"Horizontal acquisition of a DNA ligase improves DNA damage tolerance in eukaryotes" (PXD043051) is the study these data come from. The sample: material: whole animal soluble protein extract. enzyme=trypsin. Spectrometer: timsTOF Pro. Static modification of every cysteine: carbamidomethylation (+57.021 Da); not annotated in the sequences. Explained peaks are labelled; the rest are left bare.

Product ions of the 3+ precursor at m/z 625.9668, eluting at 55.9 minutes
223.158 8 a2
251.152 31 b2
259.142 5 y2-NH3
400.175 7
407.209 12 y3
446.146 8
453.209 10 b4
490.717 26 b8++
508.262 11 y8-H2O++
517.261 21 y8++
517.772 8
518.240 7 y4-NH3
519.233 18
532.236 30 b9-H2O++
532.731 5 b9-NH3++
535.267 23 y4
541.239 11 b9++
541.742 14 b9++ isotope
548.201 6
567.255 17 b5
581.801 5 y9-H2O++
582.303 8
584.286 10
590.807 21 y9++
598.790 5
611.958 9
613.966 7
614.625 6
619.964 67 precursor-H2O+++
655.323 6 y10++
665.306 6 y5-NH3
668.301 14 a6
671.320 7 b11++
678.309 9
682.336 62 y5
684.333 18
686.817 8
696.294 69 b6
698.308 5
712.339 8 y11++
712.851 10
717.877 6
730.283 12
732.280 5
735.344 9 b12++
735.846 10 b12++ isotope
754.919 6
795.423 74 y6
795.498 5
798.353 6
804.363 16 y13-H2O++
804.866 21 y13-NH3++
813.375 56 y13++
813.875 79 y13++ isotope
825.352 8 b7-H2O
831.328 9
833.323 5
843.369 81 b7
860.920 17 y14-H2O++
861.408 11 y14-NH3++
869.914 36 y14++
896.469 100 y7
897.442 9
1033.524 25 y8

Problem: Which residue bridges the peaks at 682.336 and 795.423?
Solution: They sit 113.087 apart, and that matches leucine or isoleucine (L/I) (residue mass 113.084).

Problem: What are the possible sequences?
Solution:
1) HLSDNEFHTLFQMTR - 0.99

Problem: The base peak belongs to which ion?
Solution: Ion y7 is the peak at m/z 896.469: the last 7 residues (TLFQMTR), charge 1+.

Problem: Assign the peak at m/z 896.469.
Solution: Identity of m/z 896.469: y7 - the last 7 residues (TLFQMTR), charge 1+.

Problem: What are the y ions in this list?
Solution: y3, y4, y5, y6, y7, y8, y9, y10, y11, y13 and y14.

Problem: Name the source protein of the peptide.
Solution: HP domain-containing protein (QVE165_LOCUS13404, A0A814EPQ5, Adineta steineri), residues 639 to 653; it is shared, with other genes numbering 7.